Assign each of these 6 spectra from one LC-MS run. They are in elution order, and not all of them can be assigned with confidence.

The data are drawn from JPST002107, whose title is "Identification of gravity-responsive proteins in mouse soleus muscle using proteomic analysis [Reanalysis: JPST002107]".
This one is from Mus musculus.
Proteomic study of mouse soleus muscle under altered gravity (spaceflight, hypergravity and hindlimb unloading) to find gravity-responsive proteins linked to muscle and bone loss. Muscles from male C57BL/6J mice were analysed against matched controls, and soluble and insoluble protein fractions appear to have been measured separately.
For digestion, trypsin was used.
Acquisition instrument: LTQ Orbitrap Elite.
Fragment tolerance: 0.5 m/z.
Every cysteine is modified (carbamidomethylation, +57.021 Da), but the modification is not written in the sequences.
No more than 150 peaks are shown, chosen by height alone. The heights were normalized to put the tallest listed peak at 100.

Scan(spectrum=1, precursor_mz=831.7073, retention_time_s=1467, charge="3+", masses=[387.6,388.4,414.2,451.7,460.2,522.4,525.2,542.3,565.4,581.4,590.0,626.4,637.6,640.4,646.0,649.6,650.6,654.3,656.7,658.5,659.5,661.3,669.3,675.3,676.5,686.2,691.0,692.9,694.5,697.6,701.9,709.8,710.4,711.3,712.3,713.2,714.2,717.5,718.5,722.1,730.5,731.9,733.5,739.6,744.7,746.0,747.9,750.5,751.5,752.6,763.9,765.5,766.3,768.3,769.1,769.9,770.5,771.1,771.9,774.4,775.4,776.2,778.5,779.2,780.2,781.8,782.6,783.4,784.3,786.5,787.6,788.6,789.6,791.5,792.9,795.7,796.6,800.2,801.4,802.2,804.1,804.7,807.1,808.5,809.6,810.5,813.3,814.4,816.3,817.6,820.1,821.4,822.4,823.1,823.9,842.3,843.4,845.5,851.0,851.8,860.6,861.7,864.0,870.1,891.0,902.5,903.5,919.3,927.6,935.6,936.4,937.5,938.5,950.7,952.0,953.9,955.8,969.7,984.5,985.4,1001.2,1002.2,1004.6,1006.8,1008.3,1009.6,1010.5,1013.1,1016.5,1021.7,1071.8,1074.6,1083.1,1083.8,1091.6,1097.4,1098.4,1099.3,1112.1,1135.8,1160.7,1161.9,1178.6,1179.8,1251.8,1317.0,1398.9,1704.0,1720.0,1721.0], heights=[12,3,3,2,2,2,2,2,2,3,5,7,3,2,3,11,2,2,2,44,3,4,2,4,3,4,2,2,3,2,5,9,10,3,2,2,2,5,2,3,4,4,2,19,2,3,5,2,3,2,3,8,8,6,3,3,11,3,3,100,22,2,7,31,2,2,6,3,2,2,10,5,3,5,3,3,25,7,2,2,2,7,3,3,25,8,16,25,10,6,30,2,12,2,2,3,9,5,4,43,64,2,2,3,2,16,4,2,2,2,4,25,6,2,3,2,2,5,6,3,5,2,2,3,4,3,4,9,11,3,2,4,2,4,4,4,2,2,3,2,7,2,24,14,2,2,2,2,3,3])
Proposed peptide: ATLESPGMDDQAGDTETEALQSAR
Match confidence: toss-up
Not ruled out: n/a
Observed mass: 2492.100 Da
Fragment annotation: 774.4: y7, 860.6: b17^2, 851.8: b17-H2O^2, 796.6: y15^2, 775.4: y7 M+1, 902.5: b9, 387.6: y7^2, 787.6: y15-H2O^2 or b8, 903.5: b9 M+1, 1004.6: y9

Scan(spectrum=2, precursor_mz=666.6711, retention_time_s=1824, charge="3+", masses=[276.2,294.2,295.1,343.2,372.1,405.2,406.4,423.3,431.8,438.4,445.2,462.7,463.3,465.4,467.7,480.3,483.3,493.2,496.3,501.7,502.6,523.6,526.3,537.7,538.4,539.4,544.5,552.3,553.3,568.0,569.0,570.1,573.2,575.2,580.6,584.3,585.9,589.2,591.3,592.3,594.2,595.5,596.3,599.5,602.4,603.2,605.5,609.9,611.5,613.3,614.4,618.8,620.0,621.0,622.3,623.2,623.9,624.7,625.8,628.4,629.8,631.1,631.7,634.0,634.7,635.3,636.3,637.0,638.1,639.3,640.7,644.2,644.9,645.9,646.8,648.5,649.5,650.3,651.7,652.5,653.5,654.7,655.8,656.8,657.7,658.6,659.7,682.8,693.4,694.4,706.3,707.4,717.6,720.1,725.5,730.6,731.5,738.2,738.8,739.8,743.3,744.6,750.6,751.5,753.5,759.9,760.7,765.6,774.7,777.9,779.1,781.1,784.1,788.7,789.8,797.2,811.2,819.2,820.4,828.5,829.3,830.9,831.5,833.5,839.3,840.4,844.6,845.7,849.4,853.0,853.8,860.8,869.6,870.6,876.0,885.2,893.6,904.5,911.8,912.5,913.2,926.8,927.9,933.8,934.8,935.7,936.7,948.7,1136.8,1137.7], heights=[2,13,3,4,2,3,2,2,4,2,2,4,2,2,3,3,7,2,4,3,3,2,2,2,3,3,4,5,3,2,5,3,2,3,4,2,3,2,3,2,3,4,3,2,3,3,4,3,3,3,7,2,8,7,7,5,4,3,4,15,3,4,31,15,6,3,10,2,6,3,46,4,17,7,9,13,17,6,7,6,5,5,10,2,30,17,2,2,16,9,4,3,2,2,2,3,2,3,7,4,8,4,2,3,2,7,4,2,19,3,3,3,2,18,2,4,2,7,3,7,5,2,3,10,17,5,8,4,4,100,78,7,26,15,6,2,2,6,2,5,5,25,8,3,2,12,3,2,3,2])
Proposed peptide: SVRHPERPGASAACVEFK
Match confidence: near certain
Not ruled out: n/a
Precursor mass error: +0.7 ppm
Observed mass: 1996.991 Da
Fragment annotation: 853.0: b16^2, 631.7: y17-H2O^3, 926.8: b17^2, 788.7: b15^2, 294.2: y2, 646.8: y12^2, 706.3: b6, 343.2: b3, 423.3: y3

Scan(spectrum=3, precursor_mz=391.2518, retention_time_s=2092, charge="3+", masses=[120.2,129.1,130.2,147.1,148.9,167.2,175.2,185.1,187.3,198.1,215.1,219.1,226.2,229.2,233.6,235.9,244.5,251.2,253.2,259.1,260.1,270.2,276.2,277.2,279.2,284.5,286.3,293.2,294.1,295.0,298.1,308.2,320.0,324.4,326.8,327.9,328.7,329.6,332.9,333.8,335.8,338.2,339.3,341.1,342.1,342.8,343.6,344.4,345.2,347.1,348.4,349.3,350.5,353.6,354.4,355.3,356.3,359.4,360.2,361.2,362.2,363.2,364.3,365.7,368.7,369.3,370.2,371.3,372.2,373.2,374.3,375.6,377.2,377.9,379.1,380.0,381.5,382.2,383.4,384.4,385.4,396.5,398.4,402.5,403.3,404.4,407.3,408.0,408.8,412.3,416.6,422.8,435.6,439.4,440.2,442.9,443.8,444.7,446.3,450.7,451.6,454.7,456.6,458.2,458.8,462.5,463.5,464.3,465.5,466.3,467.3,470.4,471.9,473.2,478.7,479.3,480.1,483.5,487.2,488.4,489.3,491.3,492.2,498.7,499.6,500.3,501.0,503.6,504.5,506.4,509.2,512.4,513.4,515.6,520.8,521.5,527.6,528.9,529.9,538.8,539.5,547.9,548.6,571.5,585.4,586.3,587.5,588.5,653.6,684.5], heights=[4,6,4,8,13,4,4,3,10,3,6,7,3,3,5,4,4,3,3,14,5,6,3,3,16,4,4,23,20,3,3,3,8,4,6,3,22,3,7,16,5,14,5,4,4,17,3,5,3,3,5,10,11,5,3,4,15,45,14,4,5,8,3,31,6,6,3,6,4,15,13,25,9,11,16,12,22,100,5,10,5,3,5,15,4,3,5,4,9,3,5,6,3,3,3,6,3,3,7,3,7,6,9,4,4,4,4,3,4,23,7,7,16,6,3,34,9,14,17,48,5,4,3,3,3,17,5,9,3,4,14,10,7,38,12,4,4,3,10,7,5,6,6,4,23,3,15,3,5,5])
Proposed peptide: KTKEQLAILK
Match confidence: likely
Not ruled out: ITKSVKAPTVK, long shot
Observed mass: 1170.734 Da
Fragment annotation (top candidate): 487.2: b4, 471.9: y8^2, 279.2: y5^2, 373.2: y3, 147.1: y1

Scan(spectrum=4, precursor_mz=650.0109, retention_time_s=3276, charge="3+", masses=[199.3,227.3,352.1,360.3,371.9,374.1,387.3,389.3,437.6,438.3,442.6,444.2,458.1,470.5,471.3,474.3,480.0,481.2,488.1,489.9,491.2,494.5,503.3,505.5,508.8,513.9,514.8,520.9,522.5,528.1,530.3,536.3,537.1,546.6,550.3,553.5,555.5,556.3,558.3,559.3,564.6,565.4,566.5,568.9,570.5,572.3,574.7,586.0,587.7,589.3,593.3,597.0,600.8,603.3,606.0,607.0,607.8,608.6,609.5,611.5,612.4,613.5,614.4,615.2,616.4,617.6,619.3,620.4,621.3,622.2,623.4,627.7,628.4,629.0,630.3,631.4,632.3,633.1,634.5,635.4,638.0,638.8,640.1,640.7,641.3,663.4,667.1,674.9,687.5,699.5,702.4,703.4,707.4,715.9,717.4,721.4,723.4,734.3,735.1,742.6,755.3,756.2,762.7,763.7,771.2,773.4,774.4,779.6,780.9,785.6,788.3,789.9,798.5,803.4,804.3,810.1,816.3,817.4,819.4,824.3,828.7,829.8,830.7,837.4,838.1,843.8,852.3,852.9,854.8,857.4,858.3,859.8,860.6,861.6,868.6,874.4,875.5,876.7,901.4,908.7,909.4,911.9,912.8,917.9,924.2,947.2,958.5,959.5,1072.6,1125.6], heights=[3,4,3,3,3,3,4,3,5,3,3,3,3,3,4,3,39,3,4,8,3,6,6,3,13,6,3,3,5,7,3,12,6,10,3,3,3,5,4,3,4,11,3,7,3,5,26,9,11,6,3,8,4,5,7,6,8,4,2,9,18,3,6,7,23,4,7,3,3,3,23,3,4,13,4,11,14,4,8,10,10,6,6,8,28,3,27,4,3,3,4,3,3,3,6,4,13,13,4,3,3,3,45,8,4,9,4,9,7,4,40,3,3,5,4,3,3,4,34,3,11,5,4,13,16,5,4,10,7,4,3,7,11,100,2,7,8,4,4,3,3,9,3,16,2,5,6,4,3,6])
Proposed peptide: LIM(ox)ELTGGGRESSGLNLGK
Match confidence: near certain
Not ruled out: n/a
Precursor mass error: +0.7 ppm
Observed mass: 1947.011 Da
Fragment annotation: 861.6: y17^2, 788.3: y16^2, 667.1: y14^2, 574.7: y17^3, 616.4: b5 or y13^2, 612.4: y18^3, 917.9: y18^2, 723.4: y15^2, 587.7: y12^2 or b11^2, 717.4: b6, 503.3: b4, 227.3: b2, 374.1: b3

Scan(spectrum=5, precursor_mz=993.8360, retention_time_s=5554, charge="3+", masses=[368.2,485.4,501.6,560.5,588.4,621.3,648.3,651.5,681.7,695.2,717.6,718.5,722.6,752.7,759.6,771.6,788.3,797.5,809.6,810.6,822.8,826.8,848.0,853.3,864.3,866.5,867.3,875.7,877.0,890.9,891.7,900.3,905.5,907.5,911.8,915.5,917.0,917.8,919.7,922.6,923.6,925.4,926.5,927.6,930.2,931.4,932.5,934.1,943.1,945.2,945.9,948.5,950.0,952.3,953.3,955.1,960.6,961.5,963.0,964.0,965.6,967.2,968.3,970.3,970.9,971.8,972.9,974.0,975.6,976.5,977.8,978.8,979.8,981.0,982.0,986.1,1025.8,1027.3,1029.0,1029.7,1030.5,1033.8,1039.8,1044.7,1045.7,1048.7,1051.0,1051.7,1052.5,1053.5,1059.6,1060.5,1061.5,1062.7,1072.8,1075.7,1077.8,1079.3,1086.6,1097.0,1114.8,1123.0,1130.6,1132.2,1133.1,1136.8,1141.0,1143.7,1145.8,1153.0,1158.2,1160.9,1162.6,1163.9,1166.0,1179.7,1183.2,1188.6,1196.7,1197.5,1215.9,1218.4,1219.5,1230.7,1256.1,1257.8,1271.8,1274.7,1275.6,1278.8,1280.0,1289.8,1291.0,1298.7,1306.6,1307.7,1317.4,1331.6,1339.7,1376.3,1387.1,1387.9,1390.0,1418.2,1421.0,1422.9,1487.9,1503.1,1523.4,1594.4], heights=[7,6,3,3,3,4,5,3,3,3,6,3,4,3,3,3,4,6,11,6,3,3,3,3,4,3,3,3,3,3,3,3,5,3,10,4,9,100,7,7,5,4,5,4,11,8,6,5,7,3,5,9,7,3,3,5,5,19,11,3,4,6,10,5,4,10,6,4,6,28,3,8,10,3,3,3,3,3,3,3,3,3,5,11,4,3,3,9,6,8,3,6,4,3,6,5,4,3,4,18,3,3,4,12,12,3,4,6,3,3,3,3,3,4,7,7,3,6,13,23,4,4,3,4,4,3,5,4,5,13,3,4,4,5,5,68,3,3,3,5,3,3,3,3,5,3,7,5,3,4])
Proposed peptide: TEHGYEASIAGSAIATLQKELSATSSTQK
Match confidence: near certain
Not ruled out: n/a
Precursor mass error: +1.0 ppm
Observed mass: 2978.486 Da
Fragment annotation: 1307.7: y12, 961.5: y19^2, 1097.0: y22^2, 1196.7: y24^2, 1132.2: y23^2, 809.6: y8, 1051.7: y10, 1053.5: y21^2, 922.6: y9, 1179.7: y11, 368.2: b3, 1052.5: y10 M+1, 810.6: y8 M+1, 1274.7: b13, 651.5: y6, 1059.6: b10, 588.4: b5

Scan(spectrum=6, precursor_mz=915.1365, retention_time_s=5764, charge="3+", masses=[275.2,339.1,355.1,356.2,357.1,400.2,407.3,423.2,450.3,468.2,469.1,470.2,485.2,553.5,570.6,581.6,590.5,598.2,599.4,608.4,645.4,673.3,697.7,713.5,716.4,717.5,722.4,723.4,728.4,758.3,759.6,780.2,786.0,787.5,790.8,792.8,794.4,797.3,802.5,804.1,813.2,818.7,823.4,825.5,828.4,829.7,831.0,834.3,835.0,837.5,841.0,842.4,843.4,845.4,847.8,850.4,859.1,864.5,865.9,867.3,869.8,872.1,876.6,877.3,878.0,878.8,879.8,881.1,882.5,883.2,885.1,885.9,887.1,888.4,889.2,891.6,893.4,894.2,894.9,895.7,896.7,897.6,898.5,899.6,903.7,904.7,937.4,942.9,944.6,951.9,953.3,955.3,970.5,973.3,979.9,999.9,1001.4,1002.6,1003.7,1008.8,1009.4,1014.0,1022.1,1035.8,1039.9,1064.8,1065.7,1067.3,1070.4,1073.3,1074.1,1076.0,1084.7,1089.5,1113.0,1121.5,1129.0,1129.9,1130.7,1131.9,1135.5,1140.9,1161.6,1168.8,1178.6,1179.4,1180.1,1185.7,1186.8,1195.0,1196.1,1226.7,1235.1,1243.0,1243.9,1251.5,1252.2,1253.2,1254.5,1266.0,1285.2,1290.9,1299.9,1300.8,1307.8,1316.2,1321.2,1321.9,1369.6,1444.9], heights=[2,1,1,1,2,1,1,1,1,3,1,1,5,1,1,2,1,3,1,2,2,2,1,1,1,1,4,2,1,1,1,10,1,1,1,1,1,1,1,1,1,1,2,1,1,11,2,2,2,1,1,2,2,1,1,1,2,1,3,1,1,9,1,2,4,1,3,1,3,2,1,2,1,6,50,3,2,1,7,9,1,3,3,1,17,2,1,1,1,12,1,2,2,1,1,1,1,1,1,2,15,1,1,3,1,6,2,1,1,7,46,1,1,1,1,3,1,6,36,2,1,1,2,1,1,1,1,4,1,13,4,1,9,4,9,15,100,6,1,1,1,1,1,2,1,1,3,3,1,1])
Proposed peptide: LQNEIEDLMVDVERSNAAAAALDKK
Match confidence: near certain
Not ruled out: n/a
Precursor mass error: +0.7 ppm
Observed mass: 2742.388 Da
Fragment annotation: 1009.4: y19^2, 1251.5: y23^2, 1195.0: y22^2, 951.9: y18^2, 829.7: y16^2, 780.2: y15^2, 1235.1: b23^2, 894.9: y17^2, 1129.9: y21^2, 485.2: b4, 722.4: y14^2, 598.2: b5, 468.2: b4-NH3, 842.4: b7, 469.1: b4-NH3 M+1